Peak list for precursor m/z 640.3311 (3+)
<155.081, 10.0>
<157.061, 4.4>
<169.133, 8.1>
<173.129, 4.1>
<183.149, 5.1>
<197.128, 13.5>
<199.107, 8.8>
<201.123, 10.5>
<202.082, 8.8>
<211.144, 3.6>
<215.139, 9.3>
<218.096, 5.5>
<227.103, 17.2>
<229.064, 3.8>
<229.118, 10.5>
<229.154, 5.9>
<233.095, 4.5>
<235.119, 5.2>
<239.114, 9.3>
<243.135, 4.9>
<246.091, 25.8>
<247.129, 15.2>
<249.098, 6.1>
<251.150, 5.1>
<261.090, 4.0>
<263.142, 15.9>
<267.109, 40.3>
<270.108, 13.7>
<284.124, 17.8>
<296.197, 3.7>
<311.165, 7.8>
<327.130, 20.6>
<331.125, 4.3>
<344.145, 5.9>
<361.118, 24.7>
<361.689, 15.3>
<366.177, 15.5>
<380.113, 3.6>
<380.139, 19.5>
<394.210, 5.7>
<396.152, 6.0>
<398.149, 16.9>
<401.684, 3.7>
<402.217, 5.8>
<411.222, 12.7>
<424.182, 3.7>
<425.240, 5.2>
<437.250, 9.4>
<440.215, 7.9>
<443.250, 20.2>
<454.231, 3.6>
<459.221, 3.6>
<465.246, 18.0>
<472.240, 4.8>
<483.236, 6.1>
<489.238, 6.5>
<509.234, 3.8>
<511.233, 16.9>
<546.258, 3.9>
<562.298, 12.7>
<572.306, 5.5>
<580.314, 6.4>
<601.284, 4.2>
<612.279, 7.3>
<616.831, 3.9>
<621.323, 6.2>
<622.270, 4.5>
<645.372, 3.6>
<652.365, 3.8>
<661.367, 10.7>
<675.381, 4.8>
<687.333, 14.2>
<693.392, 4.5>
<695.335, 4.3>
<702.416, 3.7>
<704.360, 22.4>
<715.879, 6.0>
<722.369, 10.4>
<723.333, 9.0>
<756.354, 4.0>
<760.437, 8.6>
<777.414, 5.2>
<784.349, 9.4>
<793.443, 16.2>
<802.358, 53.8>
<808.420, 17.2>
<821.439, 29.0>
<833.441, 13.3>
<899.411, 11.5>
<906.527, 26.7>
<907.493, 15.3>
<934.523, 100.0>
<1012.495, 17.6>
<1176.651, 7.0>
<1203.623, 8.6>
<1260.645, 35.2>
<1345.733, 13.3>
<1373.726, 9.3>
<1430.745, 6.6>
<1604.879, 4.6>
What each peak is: 263.142 y2; 489.238 y4; 546.258 y5; 621.323 b6; 311.165 b6++; 722.369 b7; 361.689 b7++; 821.439 b8; 411.222 b8++; 934.523 b9; 1203.623 b12; 1260.645 b13; 1373.726 b14; 1430.745 b15; 715.879 b15++; 704.360 b7-H2O; 402.217 b8-H2O++; 793.443 a8; 906.527 a9; 1345.733 a14; 270.108 int PGD; 284.124 int GPE; 327.130 int PGDG; 440.215 int PGDGI
Peptide call: GGRHNVTVLPGDGIGPEML
ID confidence: 0.99
Elemental formula: C82H135N25O26S
Error: -0.8 ppm
Source protein: Isocitrate dehydrogenase [NAD] subunit, mitochondrial (idhg-1, Q20049)
Protein's organism: Caenorhabditis elegans
Neutral mass: 1917.971 Da
Probably co-isolated: SNEKLDDPLVDIHPVVE, charge 3, m/z 640.33; its peaks: 202.082 b2; 247.129 y2; 331.125 b3; 443.250 y4; 459.221 b4; 572.306 b5; 687.333 b6; 693.392 y6; 802.358 b7; 808.420 y7; 899.411 b8; 907.493 y8; 1012.495 b9

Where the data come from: This sample is of Caenorhabditis elegans origin. Experimental condition: strain: syp-4::ha(ie29); gfp::cosa-1(meIs8); genotype: HA-tagged SYP-4, GFP-tagged COSA-1; material: meiotic nuclei from germline; time: young adult (48 hours after L1); medium: peptone-enriched nematode growth medium with E. coli OP50; treatment: bait: anti-HA antibody (SYP-4::HA); extract: anti-HA immunoprecipitation, in-gel digestion. Cleavage enzyme: chymotrypsin.